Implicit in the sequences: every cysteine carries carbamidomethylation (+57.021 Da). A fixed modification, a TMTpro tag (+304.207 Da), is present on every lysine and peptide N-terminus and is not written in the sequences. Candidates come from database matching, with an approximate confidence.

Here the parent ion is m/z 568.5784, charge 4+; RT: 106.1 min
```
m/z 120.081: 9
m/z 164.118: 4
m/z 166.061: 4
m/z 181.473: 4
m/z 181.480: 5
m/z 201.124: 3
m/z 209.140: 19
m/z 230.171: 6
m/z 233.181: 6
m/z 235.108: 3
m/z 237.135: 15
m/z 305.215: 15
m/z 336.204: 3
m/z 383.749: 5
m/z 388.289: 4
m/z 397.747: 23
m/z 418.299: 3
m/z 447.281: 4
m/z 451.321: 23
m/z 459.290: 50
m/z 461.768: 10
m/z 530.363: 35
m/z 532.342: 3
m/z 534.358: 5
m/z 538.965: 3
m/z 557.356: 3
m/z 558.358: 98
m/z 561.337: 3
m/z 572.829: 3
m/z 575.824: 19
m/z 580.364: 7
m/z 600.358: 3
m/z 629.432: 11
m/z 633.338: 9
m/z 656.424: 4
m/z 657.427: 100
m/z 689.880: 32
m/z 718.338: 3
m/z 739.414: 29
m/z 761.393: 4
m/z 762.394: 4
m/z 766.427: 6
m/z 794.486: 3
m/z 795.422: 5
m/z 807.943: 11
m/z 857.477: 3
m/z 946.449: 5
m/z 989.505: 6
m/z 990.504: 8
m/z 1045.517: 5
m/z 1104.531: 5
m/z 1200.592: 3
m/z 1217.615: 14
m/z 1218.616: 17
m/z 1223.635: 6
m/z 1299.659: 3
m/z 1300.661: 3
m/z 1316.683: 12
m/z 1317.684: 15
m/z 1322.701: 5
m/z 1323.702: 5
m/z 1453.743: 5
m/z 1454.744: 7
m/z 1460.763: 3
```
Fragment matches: 451.321 y1, 580.364 y2, 766.427 y4, 461.768 y5^2+, 575.824 y7^2+, 633.338 y8^2+, 689.880 y9^2+, 739.414 y10^2+, 807.943 y11^2+, 538.965 y11^3+, 857.477 y12^2+, 459.290 b2, 558.358 b3, 657.427 b4, 794.486 b5, 397.747 b5^2+, 447.281 b6^2+, 561.337 b8^2+, 530.363 a3, 629.432 a4, 209.140 internal-VH-28, 237.135 internal-VH, 336.204 internal-VVH, 305.215 intact tag
Likeliest peptide: PGVVHVIDIDRGEEK, high, 99%
PTMs: only the fixed ones
Chemical formula: C88[13C]14H169N23[15N]4O30
Mass error: -1.5 ppm
Cleavages seen: 11 of 14
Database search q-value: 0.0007
Measured neutral mass: 2270.284 Da
Order not fixed by the main ion series: P1-G2, I9-D10, G12-E13

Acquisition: Organisms in this study: Homo sapiens and Mus musculus. Experimental condition: run type: fraction series; material: hippocampus; tmt channels: wild type and Crbn knockout mice (4 each); fraction: 7. The enzyme used for digestion was trypsin. Note that the data were acquired on Orbitrap Eclipse with HCD fragmentation.